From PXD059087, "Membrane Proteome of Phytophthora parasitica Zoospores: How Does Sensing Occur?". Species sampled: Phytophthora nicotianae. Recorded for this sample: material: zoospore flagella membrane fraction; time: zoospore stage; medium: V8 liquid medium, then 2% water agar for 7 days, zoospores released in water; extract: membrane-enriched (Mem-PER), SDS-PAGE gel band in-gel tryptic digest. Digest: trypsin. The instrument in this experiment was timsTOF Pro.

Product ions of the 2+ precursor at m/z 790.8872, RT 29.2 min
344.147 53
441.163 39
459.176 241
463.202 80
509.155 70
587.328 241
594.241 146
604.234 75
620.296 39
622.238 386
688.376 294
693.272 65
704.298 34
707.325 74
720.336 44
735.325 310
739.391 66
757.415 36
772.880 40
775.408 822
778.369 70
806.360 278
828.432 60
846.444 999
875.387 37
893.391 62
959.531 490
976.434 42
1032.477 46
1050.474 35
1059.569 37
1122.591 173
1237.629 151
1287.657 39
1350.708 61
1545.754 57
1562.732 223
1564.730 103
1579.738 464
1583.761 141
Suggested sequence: DDIDYLASTGANAVR - confident
Calculated monoisotopic mass: 1579.7478 Da | Mass error: +7.6 ppm | Share of listed intensity explained: 75% | Precursor neutral mass: 1579.760 Da
Explained peaks: 587.33 y6, 688.38 y7, 775.41 y8, 846.44 y9, 959.53 y10, 1122.59 y11, 1237.63 y12, 1350.71 y13, 344.15 b3, 459.18 b4, 622.24 b5, 735.33 b6, 806.36 b7, 893.39 b8, 828.43 y9-H2O, 441.16 b4-H2O, 875.39 b8-H2O, 976.43 b9-H2O, 594.24 a5, 707.33 a6, 778.37 a7